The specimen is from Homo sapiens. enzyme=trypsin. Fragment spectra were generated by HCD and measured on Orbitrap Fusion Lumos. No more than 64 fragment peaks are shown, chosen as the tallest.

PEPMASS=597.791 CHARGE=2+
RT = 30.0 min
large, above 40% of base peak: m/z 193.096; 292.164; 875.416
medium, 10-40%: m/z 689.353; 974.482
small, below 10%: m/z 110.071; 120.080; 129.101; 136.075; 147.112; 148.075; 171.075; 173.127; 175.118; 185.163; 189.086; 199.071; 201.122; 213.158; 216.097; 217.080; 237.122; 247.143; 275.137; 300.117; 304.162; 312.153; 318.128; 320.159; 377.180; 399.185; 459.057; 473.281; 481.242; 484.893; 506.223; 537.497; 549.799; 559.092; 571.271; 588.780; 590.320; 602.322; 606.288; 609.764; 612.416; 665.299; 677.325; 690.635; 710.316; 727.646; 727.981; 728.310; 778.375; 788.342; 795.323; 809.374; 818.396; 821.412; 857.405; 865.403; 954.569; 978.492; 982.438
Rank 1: [Carbamidomethyl]-YVGESEANIR
Match confidence: probable
Not ruled out: none close
Mods: carbamidomethylation on the N-terminus
Formula: C50H79N15O19
Calculated monoisotopic mass: 1193.5677 Da
Explained intensity: 68%
Cleavages seen: 7 of 9
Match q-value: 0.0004
Source protein: Vesicle-fusing ATPase (NSF, P46459)
Species: Homo sapiens
Stretches of unproven order: A7-I9
Marked peaks: {"136.08": "imm Y", "175.12": "y1", "189.09": "int. ES-CO", "193.10": "a1", "199.07": "int. ES-H2O", "217.08": "int. ES", "292.16": "a2", "320.16": "b2", "377.18": "b3", "473.28": "y4", "506.22": "b4", "588.78": "precursor-H2O++", "602.32": "y5", "689.35": "y6", "818.40": "y7", "857.41": "y8-H2O", "875.42": "y8", "974.48": "y9"}